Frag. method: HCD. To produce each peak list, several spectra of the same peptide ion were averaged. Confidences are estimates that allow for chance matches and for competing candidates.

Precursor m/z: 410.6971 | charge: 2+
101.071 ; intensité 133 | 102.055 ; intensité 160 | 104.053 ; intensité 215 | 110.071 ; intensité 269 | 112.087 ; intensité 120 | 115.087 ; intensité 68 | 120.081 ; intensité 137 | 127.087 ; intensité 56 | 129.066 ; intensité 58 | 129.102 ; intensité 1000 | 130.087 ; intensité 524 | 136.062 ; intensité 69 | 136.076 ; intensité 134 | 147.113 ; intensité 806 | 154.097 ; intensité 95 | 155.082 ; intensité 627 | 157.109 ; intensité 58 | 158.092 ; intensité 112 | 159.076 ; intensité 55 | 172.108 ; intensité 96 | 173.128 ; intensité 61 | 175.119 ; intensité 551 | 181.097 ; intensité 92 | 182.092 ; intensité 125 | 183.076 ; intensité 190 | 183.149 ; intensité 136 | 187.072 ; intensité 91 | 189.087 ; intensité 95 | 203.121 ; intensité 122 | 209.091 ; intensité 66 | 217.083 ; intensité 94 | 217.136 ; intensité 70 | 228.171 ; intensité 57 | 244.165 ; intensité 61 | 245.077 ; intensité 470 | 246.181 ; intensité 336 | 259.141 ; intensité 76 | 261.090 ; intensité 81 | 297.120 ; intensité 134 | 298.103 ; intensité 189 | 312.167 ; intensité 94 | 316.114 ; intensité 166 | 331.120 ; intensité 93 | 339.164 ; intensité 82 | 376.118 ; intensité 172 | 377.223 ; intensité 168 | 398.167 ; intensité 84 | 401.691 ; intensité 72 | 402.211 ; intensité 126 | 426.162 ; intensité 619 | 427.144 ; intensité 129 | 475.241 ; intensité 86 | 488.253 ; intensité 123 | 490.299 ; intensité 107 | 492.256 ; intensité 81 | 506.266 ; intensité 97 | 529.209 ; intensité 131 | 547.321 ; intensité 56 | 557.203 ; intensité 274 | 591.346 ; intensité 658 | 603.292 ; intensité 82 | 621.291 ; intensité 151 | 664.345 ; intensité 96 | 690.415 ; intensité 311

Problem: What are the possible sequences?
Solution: QADEMVK (confident)

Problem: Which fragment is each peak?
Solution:
| m/z | ion |
|---|---|
| 129.10 | y1-H2O |
| 147.11 | y1 |
| 426.16 | b4-H2O |
| 130.09 | y1-NH3 |
| 246.18 | y2 |
| 557.20 | b5-H2O |
| 104.05 | immonium M |
| 183.08 | b2-NH3 |
| 298.10 | b3-NH3 |
| 376.12 | int(DEM) |
| 377.22 | y3 |
| 316.11 | int(ADE) |
| 102.06 | immonium E |
| 621.29 | y5 |
| 297.12 | b3-H2O |
| 101.07 | a1 |
| 427.14 | b4-NH3 |
| 182.09 | b2-H2O |
| 488.25 | y4-H2O |
| 506.27 | y4 |
| 172.11 | a2 |
| 401.69 | parent-H2O 2+ |
| 228.17 | y2-H2O |

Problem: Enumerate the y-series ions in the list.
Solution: y1, y2, y3, y4 and y5.

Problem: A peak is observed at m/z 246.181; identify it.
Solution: The peak at m/z 246.181 is the ion y2, which here means the last 2 residues (VK), charge 1+.

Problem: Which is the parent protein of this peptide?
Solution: Glutarate 2-hydroxylase (glaH, P76621), residues 107 to 113.